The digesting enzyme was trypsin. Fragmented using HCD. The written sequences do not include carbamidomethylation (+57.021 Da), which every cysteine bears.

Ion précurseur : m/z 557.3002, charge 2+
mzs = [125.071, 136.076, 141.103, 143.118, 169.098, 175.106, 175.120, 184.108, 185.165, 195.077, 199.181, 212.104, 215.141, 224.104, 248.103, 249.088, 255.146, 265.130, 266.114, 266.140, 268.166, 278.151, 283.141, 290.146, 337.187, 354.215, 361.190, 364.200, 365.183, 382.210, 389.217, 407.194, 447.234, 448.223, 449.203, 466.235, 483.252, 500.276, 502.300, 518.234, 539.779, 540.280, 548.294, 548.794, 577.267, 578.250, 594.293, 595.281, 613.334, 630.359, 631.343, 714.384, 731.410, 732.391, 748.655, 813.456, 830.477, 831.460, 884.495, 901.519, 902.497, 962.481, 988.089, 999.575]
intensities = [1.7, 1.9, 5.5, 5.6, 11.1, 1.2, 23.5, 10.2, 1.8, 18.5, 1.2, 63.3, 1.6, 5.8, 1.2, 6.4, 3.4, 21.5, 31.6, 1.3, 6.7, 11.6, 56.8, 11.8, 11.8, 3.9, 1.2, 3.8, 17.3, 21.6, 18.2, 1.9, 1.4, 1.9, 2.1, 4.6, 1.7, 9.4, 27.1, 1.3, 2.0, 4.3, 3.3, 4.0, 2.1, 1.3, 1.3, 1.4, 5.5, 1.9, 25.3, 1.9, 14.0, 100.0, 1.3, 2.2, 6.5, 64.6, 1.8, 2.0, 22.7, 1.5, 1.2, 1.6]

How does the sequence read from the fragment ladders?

A neutral mass of 1112.586 Da follows from the precursor at m/z 557.3002 with charge 2+.

y series, C-terminal residue first, counted from water plus a proton (19.018):
y1 175.120: +156.102 = R
y2 290.146: +115.026 = D
y3 389.217: +99.071 = V
y4 502.300: +113.083 = L/I
y5 631.343: +129.043 = a mass that would fit E
y6 732.391: +101.048 = T
y7 831.460: +99.069 = V
y8 902.497: +71.037 = A
From the end of the y ladder to the whole peptide (MH+): 211.10 = possibly N + P

b ladder, read from the N-terminal end, beginning with a proton (1.007):
b2 212.104: +211.097 = possibly N + P
b3 283.141: +71.037 = A
b4 382.210: +99.069 = V

So far the sequence reads [211.097 Da]AVT[129.043 Da]LVDR, with masses in place of the unread parts. L is written for L/I.

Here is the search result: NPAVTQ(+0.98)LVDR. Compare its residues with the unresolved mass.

NP weighs 211.096, for the gap of 211.097.
Q(+0.98) weighs 129.043, for the gap of 129.043.
The peptide's calculated mass is 1112.583 Da.

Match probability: 0.99
Peak labels:
141.103: int. PA-CO
169.098: int. PA
175.120: y1
184.108: a2
195.077: b2-NH3
212.104: b2
255.146: a3
265.130: b3-H2O
266.114: b3-NH3
268.166: int. PAV
283.141: b3
290.146: y2
354.215: a4
364.200: b4-H2O
365.183: b4-NH3
382.210: b4
389.217: y3
466.235: b5-NH3
500.276: y9++
502.300: y4
548.294: parent-H2O++
548.794: parent-H2O++ isotope
594.293: b6-H2O
613.334: y5-H2O
631.343: y5
714.384: y6-H2O
732.391: y6
813.456: y7-H2O
831.460: y7
884.495: y8-H2O
902.497: y8